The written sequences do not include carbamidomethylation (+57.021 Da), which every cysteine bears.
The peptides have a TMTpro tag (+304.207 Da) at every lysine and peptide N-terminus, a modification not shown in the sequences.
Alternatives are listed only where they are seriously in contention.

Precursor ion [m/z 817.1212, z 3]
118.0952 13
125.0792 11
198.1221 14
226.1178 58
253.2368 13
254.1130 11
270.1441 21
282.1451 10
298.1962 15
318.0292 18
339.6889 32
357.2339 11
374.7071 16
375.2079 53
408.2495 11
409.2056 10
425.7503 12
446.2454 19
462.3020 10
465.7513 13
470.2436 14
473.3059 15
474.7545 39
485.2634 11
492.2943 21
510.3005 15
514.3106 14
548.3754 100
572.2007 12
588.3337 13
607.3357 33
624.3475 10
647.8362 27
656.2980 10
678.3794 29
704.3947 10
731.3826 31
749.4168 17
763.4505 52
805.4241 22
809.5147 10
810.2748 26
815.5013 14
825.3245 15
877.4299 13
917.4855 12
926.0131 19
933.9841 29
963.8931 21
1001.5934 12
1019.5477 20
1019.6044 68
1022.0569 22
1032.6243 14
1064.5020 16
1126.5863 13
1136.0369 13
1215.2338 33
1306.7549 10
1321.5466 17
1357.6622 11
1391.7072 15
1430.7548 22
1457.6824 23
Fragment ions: 548.3754 (y2 +PK); 1019.6044 (y7); 510.3005 (y7^2+); 607.3357 (b3 +SSQ); 678.3794 (b4 +A); 749.4168 (b5 +A); 1019.5477 (b8 +QAA); 1430.7548 (b12); 1001.5934 (y7-H2O); 270.1441 (int PAT)
Suggested sequence: SSQAAQAASPQVPATTTPK
ID confidence: 70%
Other contenders: anything else (confidence 30%)
Measured neutral mass: 2448.342 Da

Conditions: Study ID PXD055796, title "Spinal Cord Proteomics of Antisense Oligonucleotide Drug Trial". Taxonomy: Homo sapiens. Sample details: run type: fraction series; material: spinal cord tissue; extract: high-pH reversed-phase peptide fraction; fraction: 86. The digest was prepared with trypsin. For these measurements the instrument was Orbitrap Astral and fragmentation was done by HCD.